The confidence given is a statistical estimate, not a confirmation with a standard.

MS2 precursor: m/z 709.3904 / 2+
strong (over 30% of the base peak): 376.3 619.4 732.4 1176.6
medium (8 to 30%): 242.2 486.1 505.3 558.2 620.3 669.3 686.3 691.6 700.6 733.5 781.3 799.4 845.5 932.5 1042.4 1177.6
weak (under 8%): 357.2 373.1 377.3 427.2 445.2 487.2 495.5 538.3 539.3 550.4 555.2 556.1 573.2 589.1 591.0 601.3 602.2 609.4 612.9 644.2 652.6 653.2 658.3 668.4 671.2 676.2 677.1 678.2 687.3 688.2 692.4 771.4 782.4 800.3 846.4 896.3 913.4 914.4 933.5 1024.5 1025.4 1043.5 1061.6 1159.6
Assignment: IQDESLINEK[TMT6plex], high, 99%
Theoretical neutral mass: 1416.7663 Da
Precursor mass error: -0.0 ppm
Matched intensity: 80%
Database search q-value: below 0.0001
Observed mass: 1416.766 Da
Ion assignments: 242.2: b2, 357.2: b3, 376.3: y1, 377.3: y1 iso1, 486.1: b4, 487.2: b4 iso1, 505.3: y2, 555.2: b5-H2O, 556.1: b5-NH3, 573.2: b5, 601.3: y3-H2O, 619.4: y3, 620.3: y3 iso1, 658.3: a6, 668.4: b6-H2O, 669.3: b6-NH3, 686.3: b6, 687.3: b6 iso1, 700.6: precursor-H2O^2+, 732.4: y4, 733.5: y4 iso1, 771.4: a7, 781.3: b7-H2O, 799.4: b7, 800.3: b7 iso1, 845.5: y5, 846.4: y5 iso1, 913.4: b8, 914.4: b8 iso1, 932.5: y6, 933.5: y6 iso1, 1024.5: b9-H2O, 1025.4: b9-NH3, 1042.4: b9, 1043.5: b9 iso1, 1061.6: y7, 1159.6: y8-NH3, 1176.6: y8, 1177.6: y8 iso1

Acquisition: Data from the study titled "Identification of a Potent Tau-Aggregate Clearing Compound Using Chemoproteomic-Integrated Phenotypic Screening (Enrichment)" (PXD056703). The sample was taken from Homo sapiens. The sample: strain: SH-SY5Y; material: cell lysate; extract: streptavidin enrichment of probe-labelled proteins. The peptides come from proteins digested with trypsin. The instrument in this experiment was Orbitrap Fusion Lumos; ions were fragmented by CID. Fragment masses are of low resolution, good to about 0.5 m/z.